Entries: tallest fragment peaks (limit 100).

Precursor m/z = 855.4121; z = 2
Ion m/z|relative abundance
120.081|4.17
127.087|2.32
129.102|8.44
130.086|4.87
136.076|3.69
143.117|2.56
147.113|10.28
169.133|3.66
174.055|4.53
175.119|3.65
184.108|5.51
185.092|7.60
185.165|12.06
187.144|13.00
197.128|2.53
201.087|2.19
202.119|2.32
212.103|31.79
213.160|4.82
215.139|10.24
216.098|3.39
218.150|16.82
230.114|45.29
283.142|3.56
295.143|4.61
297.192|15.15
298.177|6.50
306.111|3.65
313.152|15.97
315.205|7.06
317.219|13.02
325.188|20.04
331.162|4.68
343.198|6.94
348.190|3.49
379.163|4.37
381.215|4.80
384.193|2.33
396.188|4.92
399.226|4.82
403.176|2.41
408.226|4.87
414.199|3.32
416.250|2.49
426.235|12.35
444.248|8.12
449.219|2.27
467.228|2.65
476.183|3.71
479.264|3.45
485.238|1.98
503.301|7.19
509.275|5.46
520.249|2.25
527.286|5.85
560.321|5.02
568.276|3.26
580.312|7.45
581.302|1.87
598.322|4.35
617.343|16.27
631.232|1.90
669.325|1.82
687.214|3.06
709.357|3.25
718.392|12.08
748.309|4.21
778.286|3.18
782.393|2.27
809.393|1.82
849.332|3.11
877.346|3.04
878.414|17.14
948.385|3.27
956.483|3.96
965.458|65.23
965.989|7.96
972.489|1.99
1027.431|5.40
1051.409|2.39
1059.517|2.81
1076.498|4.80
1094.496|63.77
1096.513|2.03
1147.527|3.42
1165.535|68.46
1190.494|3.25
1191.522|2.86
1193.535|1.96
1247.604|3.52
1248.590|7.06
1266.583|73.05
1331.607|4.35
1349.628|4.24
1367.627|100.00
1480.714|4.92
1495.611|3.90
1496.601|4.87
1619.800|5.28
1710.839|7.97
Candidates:
#1 GATITTAESC[+57.0215]TGGWVAK, 0.50
#2 GATLTTAESC[+57.0215]TGGWVAK, 0.50
Measured neutral mass: 1708.810 Da
Assigned peaks (top candidate):
129.102: y1-H2O
130.086: y1-NH3
147.113: y1
187.144: internal-TI-CO
197.128: internal-TI-H2O
201.087: internal-AE
202.119: a3
212.103: b3-H2O
215.139: internal-TI
216.098: internal-TGG
218.150: y2
230.114: b3
315.205: a4
317.219: y3
325.188: b4-H2O
343.198: b4
416.250: a5
426.235: b5-H2O
444.248: b5
503.301: y4
527.286: b6-H2O
560.321: y5
598.322: b7-H2O
617.343: y6
718.392: y7
878.414: y8
965.458: y9
1076.498: y10-H2O
1094.496: y10
1147.527: y11-H2O
1165.535: y11
1266.583: y12
1349.628: y13-H2O
1367.627: y13
1480.714: y14

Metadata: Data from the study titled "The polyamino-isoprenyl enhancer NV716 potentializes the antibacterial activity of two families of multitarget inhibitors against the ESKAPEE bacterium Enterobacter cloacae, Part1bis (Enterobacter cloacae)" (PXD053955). Origin (species): Enterobacter cloacae. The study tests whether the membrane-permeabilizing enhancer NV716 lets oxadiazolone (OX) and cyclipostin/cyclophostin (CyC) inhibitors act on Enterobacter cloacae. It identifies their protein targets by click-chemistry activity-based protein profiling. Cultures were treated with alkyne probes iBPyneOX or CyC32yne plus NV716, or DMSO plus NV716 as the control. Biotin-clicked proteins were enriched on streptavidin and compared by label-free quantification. Sample details: strain: ATCC 23355; material: cell lysate; extract: streptavidin enrichment of click-labelled proteins. Proteolysis was carried out with trypsin. Acquired on Q Exactive Plus. Fragments with a clear isotope pattern were recalculated as singly charged ions.